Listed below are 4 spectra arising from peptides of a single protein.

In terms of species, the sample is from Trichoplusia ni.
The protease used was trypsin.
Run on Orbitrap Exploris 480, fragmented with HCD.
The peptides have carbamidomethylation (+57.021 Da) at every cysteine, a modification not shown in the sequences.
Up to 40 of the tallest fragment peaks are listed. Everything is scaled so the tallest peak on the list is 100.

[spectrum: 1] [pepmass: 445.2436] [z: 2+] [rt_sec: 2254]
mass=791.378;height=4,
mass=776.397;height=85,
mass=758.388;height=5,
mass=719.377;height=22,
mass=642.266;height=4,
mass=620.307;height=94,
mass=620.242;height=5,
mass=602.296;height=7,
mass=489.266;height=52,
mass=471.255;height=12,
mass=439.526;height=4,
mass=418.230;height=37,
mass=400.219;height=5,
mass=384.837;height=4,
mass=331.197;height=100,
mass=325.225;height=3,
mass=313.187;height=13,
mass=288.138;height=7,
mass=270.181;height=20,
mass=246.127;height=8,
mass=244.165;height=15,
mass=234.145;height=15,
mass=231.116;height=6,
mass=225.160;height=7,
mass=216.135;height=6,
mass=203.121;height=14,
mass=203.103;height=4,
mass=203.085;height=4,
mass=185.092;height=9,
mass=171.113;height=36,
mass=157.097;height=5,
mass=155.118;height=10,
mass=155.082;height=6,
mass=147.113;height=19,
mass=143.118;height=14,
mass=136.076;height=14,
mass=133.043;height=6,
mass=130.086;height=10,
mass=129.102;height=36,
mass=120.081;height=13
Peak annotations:
| m/z | ion |
|---|---|
| 331.197 | y3 |
| 620.307 | y6 |
| 776.397 | y8 |
| 489.266 | y5 |
| 418.230 | y4 |
| 171.113 | b2 |
| 129.102 | y1-H2O |
| 719.377 | y7 |
| 270.181 | b3 |
| 147.113 | y1 |
| 234.145 | y2 |
| 203.121 | int. VM-CO |
| 143.118 | a2 |
| 313.187 | y3-H2O |
| 471.255 | y5-H2O |
| 130.086 | y1-NH3 |
| 185.092 | int. SP |
| 602.296 | y6-H2O |
| 288.138 | int. GVM |
| 216.135 | y2-H2O |
| 231.116 | int. VM |
| 157.097 | int. GV |
| 758.388 | y8-H2O |
| 400.219 | y4-H2O |
| 203.085 | int. MA |
Leading candidate: LGVMASPSK (very high, 99%)

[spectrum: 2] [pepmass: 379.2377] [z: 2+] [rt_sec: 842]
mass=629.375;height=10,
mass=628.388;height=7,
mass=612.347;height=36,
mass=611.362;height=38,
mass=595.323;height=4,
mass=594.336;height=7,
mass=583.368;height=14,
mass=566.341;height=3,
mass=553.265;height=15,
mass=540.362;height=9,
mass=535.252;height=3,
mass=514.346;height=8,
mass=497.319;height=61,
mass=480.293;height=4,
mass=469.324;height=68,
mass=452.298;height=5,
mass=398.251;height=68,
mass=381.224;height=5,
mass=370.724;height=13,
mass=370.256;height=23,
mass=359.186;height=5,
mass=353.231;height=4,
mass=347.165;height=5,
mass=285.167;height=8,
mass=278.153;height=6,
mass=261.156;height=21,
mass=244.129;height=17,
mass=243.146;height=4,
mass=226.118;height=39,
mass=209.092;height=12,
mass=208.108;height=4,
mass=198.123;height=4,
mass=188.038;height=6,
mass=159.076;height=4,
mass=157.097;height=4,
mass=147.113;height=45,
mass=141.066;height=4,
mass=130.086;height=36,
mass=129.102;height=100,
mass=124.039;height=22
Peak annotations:
| m/z | ion |
|---|---|
| 129.102 | y1-H2O |
| 398.251 | b4 |
| 469.324 | a5 |
| 497.319 | b5 |
| 147.113 | y1 |
| 611.362 | b6 |
| 130.086 | y1-NH3 |
| 370.256 | a4 |
| 261.156 | y2 |
| 244.129 | y2-NH3 |
| 583.368 | a6 |
| 370.724 | parent-NH3++ |
| 285.167 | b3 |
| 594.336 | b6-NH3 |
| 381.224 | b4-NH3 |
| 243.146 | y2-H2O |
| 480.293 | b5-NH3 |
Leading candidate: RAGLVNK (very high, 98%)

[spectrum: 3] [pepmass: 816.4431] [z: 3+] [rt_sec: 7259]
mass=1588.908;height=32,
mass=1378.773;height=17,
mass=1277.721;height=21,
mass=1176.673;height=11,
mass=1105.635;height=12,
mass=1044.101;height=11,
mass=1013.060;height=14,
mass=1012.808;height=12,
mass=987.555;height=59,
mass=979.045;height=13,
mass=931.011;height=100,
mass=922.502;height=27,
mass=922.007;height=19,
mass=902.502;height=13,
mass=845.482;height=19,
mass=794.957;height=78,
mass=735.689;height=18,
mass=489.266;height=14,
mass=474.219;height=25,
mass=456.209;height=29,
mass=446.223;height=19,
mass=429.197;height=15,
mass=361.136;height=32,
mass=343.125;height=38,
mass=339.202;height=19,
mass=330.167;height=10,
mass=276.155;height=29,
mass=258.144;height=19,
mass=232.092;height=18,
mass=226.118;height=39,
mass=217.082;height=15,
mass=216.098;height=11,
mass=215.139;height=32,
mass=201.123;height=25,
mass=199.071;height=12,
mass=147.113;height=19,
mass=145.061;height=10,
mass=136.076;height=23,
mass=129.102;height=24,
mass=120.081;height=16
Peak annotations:
| m/z | ion |
|---|---|
| 931.011 | y17++ |
| 794.957 | y14++ |
| 987.555 | y18++ |
| 343.125 | b4-H2O |
| 361.136 | b4 |
| 215.139 | int. LT |
| 1588.908 | y14 |
| 276.155 | y2 |
| 456.209 | b5-H2O |
| 922.502 | y17-NH3++ |
| 474.219 | b5 |
| 129.102 | y1-H2O |
| 1277.721 | y11 |
| 147.113 | y1 |
| 845.482 | y15++ |
| 258.144 | y2-H2O |
| 922.007 | y17-H2O++ |
| 446.223 | a5 |
| 232.092 | b3 |
| 1378.773 | y12 |
| 120.081 | immonium F |
| 217.082 | int. SE |
| 489.266 | y4 |
| 902.502 | y16++ |
| 979.045 | y18-NH3++ |
| 199.071 | int. SE-H2O |
| 1105.635 | y9 |
| 1176.673 | y10 |
| 216.098 | int. NT |
| 1044.101 | y19++ |
| 330.167 | int. SEL |
| 145.061 | b2 |
Leading candidate: SGSELLGNTPLTTAFSRILNVEK (very high, 99%)

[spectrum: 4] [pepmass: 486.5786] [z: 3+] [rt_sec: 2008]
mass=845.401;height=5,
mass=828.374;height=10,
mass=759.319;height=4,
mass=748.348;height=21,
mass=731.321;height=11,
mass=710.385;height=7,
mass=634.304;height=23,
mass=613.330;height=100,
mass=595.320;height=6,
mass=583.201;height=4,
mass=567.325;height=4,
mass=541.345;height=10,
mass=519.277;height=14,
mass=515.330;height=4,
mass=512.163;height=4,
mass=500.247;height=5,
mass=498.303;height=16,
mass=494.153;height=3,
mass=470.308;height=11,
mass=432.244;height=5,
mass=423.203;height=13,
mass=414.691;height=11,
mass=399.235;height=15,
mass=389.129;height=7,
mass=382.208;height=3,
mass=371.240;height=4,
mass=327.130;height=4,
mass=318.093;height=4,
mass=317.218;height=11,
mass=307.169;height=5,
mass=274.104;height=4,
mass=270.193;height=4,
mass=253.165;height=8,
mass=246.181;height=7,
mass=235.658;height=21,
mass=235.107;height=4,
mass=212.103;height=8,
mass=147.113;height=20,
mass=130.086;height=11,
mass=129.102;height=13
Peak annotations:
| m/z | ion |
|---|---|
| 613.330 | b5 |
| 634.304 | y6 |
| 748.348 | y7 |
| 147.113 | y1 |
| 498.303 | b4 |
| 399.235 | b3 |
| 519.277 | y5 |
| 129.102 | y1-H2O |
| 423.203 | y8++ |
| 317.218 | y3 |
| 731.321 | y7-NH3 |
| 130.086 | y1-NH3 |
| 470.308 | a4 |
| 414.691 | y8-NH3++ |
| 828.374 | y8-NH3 |
| 253.165 | b2-NH3 |
| 212.103 | int. PN |
| 246.181 | y2 |
| 389.129 | int. DSDA |
| 710.385 | b6 |
| 595.320 | b5-H2O |
| 500.247 | int. REVD |
| 845.401 | y8 |
| 307.169 | b5++ |
| 432.244 | y4 |
| 270.193 | b2 |
| 327.130 | int. DPN |
| 274.104 | int. SDA |
| 318.093 | int. DSD |
| 371.240 | a3 |
| 382.208 | b3-NH3 |
Leading candidate: LREVDPNDSDAVK (very high, 99%)

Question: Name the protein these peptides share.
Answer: Proline-, glutamic acid- and leucine-rich protein 1-like isoform X1 (LOC113497688, A0A7E5VXV9).

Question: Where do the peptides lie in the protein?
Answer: LREVDPNDSDAVK (10-22), SGSELLGNTPLTTAFSRILNVEK (143-165), RAGLVNK (173-179), LGVMASPSK (714-722).

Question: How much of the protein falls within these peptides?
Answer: 52/894 residues (6%).